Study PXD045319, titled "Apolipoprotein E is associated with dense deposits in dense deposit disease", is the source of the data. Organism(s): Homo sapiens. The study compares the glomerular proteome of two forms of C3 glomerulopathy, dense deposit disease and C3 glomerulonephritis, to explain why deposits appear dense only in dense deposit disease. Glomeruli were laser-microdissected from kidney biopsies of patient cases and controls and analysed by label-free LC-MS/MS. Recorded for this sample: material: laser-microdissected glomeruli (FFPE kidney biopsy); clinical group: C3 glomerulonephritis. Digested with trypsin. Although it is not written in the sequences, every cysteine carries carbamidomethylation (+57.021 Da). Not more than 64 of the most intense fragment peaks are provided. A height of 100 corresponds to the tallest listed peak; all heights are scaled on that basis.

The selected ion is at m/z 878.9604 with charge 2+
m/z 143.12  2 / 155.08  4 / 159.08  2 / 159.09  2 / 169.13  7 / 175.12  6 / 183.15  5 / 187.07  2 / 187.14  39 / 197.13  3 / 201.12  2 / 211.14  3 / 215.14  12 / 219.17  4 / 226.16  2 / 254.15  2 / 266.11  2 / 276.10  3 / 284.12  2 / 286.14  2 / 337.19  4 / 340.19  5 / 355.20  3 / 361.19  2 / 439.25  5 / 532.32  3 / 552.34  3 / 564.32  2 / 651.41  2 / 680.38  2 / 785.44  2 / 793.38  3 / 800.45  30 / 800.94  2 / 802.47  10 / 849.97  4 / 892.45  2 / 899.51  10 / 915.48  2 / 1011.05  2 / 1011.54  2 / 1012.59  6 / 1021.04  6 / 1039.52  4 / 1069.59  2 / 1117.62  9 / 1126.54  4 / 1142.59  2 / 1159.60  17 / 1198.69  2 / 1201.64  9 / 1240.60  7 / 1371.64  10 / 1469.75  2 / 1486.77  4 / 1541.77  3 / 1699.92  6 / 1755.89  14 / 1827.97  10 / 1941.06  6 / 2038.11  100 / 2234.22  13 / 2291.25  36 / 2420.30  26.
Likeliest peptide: GELGDSWIVPLDNLTK, 60%
Measured neutral mass: 1755.906 Da
Annotated peaks:
159.08  a_2
159.09  immonium W
187.07  b_2
800.45  y_7
899.51  y_8
1012.59  y_9
1198.69  y_10
1699.92  y_15